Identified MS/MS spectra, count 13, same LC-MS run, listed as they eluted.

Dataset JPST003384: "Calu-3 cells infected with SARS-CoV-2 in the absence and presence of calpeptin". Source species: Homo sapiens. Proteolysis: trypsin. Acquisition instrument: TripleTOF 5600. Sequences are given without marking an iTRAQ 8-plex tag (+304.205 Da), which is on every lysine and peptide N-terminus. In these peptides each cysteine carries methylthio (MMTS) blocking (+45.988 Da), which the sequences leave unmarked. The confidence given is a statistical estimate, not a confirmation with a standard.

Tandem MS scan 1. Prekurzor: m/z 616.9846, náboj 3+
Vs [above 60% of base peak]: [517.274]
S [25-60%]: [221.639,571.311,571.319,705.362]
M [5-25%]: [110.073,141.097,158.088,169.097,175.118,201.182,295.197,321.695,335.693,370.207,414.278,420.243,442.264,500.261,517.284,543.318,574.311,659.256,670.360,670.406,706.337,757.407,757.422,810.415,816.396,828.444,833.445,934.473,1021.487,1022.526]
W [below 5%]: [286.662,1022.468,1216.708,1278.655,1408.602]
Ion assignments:
* 175.118 = y1 +R
* 517.274 = y5
* 705.362 = y7 +ST
* 934.473 = y9 +TQ
* 1021.487 = y10 +S
* 442.264 = b1 +H
* 221.639 = b1 2+
* 571.311 = b2 +E
* 335.693 = b3 2+ +V
* 757.407 = b4 +S
* 828.444 = b5 +A
* 816.396 = y8-NH3
* 370.207 = b4-H2O 2+
* 414.278 = a1
* 543.318 = a2
* 169.097 = internal-PA
* 110.073 = immonium H
ID: HEVSASTQSTPASSR
Conf.: 99%
Formula: C68[13C]7H125N24[15N]O29
Calculated monoisotopic mass: 1847.9280 Da
Mass error: +2.1 ppm
Bonds covered: 9 of 14
Order not shown by the fragments: T7-Q8, S9-T10, P11-S14

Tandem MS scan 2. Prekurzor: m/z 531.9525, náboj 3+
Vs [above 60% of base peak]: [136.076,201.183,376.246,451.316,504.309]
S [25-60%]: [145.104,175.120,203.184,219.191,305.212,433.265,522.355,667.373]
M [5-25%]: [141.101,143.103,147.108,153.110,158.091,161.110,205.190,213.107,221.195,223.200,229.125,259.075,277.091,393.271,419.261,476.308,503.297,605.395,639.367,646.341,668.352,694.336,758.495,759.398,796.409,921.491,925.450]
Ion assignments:
* 451.316 = y1 +K
* 522.355 = y2 +A
* 376.246 = b1 +A
* 504.309 = b2 +Q
* 667.373 = b3 +Y
* 796.409 = b4 +E
* 925.450 = b5 +E
* 476.308 = a2
* 639.367 = a3
* 136.076 = immonium Y
* 305.212 = intact tag
ID: AQYEEM[Oxidation]AK
Conf.: 99%
Formula: C55[13C]14H112N16[15N]2O22S
Calculated monoisotopic mass: 1592.8330 Da
Mass error: +1.7 ppm
Bonds covered: 7 of 7
Order not shown by the fragments: none

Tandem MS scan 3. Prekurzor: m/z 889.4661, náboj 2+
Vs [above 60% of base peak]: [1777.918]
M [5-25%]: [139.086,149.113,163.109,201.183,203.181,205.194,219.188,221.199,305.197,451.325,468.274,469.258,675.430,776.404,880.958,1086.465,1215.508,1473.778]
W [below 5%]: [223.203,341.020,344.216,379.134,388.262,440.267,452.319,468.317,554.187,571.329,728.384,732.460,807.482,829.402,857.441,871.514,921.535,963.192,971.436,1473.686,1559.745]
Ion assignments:
* 451.325 = y1 +K
* 807.482 = y4 +DQL
* 921.535 = y5 +N
* 468.274 = b1 +Y
* 971.436 = b5
* 1086.465 = b6 +D
* 675.430 = y3-NH3
* 571.329 = a2
* 880.958 = precursor-NH3 2+
* 1777.918 = precursor
ID: YMEENDQLK
Conf.: 99%
Formula: C63[13C]14H124N18[15N]2O25S
Calculated monoisotopic mass: 1776.9178 Da
Mass error: -0.1 ppm
Bonds covered: 5 of 8
Order not shown by the fragments: M2-E4, Q7-L8

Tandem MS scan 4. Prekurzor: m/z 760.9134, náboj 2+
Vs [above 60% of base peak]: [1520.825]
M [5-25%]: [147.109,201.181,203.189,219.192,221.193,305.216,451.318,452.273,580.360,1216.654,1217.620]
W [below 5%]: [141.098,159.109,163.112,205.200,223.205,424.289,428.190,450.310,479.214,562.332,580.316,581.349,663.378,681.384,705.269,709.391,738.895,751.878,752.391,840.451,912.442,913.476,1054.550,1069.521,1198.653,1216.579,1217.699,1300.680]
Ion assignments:
* 451.318 = y1 +K
* 580.360 = y2 +E
* 709.391 = y3 +E
* 840.451 = y4 +M
* 452.273 = b1 +F
* 681.384 = b3 +QT
* 562.332 = b2-H2O
* 663.378 = b3-H2O
* 424.289 = a1
* 752.391 = precursor-NH3 2+
* 1520.825 = precursor
ID: FQTMEEK
Conf.: 98%
Formula: C53[13C]14H109N15[15N]2O20S
Calculated monoisotopic mass: 1519.8166 Da
Mass error: -2.9 ppm
Bonds covered: 5 of 6
Order not shown by the fragments: Q2-T3

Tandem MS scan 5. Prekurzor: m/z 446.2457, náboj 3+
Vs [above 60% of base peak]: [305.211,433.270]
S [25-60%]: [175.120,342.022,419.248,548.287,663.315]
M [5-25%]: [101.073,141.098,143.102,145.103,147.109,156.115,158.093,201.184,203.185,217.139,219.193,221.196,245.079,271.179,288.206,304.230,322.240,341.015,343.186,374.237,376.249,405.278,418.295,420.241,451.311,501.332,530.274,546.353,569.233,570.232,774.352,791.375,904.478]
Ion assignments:
* 175.120 = y1 +R
* 288.206 = y2 +L
* 419.248 = y3 +M
* 548.287 = y4 +E
* 663.315 = y5 +D
* 791.375 = y6 +Q
* 433.270 = b1 +Q
* 546.353 = b2 +L
* 158.093 = y1-NH3
* 271.179 = y2-NH3
* 530.274 = y4-H2O
* 774.352 = y6-NH3
* 405.278 = a1
* 245.079 = internal-DE
* 305.211 = intact tag
ID: QLQDEMLR
Conf.: 99%
Formula: C49[13C]7H97N16[15N]O18S
Calculated monoisotopic mass: 1335.7123 Da
Mass error: +2.2 ppm
Bonds covered: 7 of 7
Order not shown by the fragments: none

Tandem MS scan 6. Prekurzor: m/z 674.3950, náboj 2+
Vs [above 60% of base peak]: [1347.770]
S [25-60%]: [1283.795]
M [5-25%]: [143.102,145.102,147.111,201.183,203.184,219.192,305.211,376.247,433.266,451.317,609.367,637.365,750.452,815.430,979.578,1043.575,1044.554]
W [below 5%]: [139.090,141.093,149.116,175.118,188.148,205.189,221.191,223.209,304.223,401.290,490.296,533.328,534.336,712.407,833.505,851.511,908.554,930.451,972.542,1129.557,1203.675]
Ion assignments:
* 451.317 = y1 +K
* 972.542 = y6
* 376.247 = b1 +A
* 433.266 = b2 +G
* 490.296 = b3 +G
* 637.365 = b4 +F
* 750.452 = b5 +L
* 908.554 = y6-CH4SO
* 609.367 = a4
* 305.211 = intact tag
ID: AGGFLM[Oxidation]K
Conf.: 90%
Formula: C47[13C]14H102N14[15N]2O15S
Calculated monoisotopic mass: 1346.7842 Da
Mass error: -6.5 ppm
Bonds covered: 6 of 6
Order not shown by the fragments: none

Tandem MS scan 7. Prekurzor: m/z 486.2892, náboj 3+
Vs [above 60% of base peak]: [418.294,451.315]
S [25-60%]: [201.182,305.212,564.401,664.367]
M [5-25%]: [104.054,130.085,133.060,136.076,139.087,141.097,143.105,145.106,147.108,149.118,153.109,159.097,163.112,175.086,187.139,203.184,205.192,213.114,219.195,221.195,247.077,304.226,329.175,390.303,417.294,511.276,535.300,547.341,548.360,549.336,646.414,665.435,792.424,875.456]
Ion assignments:
* 451.315 = y1 +K
* 564.401 = y2 +L
* 418.294 = b1 +I
* 549.336 = b2 +M
* 664.367 = b3 +D
* 792.424 = b4 +Q
* 511.276 = y6-H2O 2+
* 875.456 = b5-H2O
* 390.303 = a1
* 104.054 = immonium M
* 305.212 = intact tag
ID: IMDQTLK
Conf.: 90%
Formula: C50[13C]14H113N15[15N]2O18S
Calculated monoisotopic mass: 1455.8581 Da
Mass error: -8.4 ppm
Bonds covered: 6 of 6
Order not shown by the fragments: none

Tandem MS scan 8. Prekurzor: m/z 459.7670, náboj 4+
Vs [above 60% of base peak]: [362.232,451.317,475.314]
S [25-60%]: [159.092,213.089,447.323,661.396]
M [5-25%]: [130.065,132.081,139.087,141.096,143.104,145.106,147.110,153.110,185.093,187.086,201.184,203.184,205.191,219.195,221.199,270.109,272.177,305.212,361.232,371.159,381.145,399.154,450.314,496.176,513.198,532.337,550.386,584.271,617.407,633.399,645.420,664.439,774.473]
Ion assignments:
* 451.317 = y1 +K
* 550.386 = y2 +V
* 664.439 = y3 +N
* 362.232 = b1 +G
* 475.314 = b2 +I
* 661.396 = b3 +W
* 774.473 = b4 +I
* 447.323 = a2
* 633.399 = a3
* 185.093 = internal-PD-CO
* 213.089 = internal-PD
* 270.109 = internal-PDG
* 159.092 = immonium W
* 305.212 = intact tag
ID: GIWIPDGENVK
Conf.: 99%
Formula: C70[13C]14H134N20[15N]2O23
Calculated monoisotopic mass: 1835.0403 Da
Mass error: -0.7 ppm
Bonds covered: 7 of 10
Order not shown by the fragments: P5-E8

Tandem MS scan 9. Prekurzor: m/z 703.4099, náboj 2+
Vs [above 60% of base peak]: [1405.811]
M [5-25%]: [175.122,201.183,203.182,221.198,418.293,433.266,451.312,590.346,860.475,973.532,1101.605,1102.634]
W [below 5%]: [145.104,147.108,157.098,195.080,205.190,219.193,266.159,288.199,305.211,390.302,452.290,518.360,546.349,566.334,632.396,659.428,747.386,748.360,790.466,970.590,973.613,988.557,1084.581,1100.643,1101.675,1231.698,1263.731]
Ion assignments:
* 175.122 = y1 +R
* 747.386 = y7
* 860.475 = y8 +L
* 973.532 = y9 +L
* 433.266 = b1 +Q
* 546.349 = b2 +L
* 659.428 = b3 +L
* 790.466 = b4 +M
* 1231.698 = b9
* 518.360 = a2
* 305.211 = intact tag
ID: QLLMVGGLDR
Conf.: 99%
Formula: C54[13C]7H108N17[15N]O17S
Calculated monoisotopic mass: 1404.8066 Da
Mass error: -0.9 ppm
Bonds covered: 5 of 9
Order not shown by the fragments: V5-D9

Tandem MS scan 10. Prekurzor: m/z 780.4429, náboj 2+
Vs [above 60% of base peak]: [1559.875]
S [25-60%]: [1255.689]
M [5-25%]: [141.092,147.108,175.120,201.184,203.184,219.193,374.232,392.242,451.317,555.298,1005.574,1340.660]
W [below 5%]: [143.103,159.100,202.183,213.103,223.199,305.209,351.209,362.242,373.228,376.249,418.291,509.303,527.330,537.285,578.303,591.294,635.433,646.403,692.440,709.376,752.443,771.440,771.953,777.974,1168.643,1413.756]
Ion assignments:
* 175.120 = y1 +R
* 1005.574 = y9
* 1168.643 = y10 +Y
* 392.242 = b1 +S
* 555.298 = b2 +Y
* 709.376 = b4 +PG
* 771.440 = precursor-H2O 2+
* 1559.875 = precursor
ID: SYPGLTSYLVR
Conf.: 90%
Formula: C65[13C]7H114N17[15N]O20
Calculated monoisotopic mass: 1558.8662 Da
Mass error: +3.2 ppm
Bonds covered: 4 of 10
Order not shown by the fragments: P3-G4, L5-V10

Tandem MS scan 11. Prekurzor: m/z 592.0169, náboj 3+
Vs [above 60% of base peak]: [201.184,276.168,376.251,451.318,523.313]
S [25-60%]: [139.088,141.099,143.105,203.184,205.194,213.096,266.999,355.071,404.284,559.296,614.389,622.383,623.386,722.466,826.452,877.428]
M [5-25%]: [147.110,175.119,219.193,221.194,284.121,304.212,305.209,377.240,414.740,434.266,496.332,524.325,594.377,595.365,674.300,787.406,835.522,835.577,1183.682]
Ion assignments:
* 451.318 = y1 +K
* 614.389 = y2 +Y
* 826.452 = y4 +PD
* 376.251 = b1 +A
* 523.313 = b2 +F
* 622.383 = b3 +V
* 305.209 = intact tag
ID: AFVVLNPDYK
Conf.: 99%
Formula: C70[13C]14H132N18[15N]2O21
Calculated monoisotopic mass: 1773.0286 Da
Mass error: +0.1 ppm
Bonds covered: 6 of 9
Order not shown by the fragments: V4-N6, P7-D8

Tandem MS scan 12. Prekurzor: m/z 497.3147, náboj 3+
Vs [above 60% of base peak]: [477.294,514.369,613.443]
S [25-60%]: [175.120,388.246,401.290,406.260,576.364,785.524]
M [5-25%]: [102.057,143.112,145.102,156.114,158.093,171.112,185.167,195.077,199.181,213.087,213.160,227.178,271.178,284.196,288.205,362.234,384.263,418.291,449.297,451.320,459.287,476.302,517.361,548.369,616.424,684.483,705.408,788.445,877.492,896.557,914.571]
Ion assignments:
* 175.120 = y1 +R
* 288.205 = y2 +L
* 401.290 = y3 +L
* 514.369 = y4 +L
* 613.443 = y5 +V
* 684.483 = y6 +A
* 785.524 = y7 +T
* 914.571 = y8 +E
* 406.260 = b1 +T
* 477.294 = b2 +A
* 576.364 = b3 +V
* 705.408 = b4 +E
* 877.492 = b6 +TA
* 158.093 = y1-NH3
* 271.178 = y2-NH3
* 384.263 = y3-NH3
* 896.557 = y8-H2O
* 459.287 = b2-H2O
* 788.445 = b5-H2O
* 449.297 = a2
* 548.369 = a3
* 171.112 = internal-AV
* 185.167 = internal-VL-CO
* 199.181 = internal-LL-CO
* 213.160 = internal-VL
* 227.178 = internal-LL
* 284.196 = internal-AVL
ID: TAVETAVLLLR
Conf.: 99%
Formula: C60[13C]7H120N17[15N]O19
Calculated monoisotopic mass: 1488.9182 Da
Mass error: +2.7 ppm
Bonds covered: 10 of 10
Order not shown by the fragments: none

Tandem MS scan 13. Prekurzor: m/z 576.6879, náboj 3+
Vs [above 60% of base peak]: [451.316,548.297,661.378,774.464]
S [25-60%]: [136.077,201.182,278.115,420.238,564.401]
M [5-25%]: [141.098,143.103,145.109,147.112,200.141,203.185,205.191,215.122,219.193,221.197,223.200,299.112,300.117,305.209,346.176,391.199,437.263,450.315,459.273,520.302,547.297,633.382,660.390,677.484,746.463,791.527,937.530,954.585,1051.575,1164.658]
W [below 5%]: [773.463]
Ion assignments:
* 451.316 = y1 +K
* 564.401 = y2 +L
* 677.484 = y3 +L
* 791.527 = y4 +N
* 954.585 = y5 +Y
* 420.238 = b1 +D
* 548.297 = b2 +Q
* 661.378 = b3 +L
* 774.464 = b4 +I
* 937.530 = b5 +Y
* 1051.575 = b6 +N
* 1164.658 = b7 +L
* 520.302 = a2
* 633.382 = a3
* 278.115 = internal-YN
* 391.199 = internal-IYN
* 136.077 = immonium Y
ID: DQLIYNLLK
Conf.: 99%
Formula: C66[13C]14H134N18[15N]2O21
Calculated monoisotopic mass: 1727.0443 Da
Mass error: -1.4 ppm
Bonds covered: 8 of 8
Order not shown by the fragments: none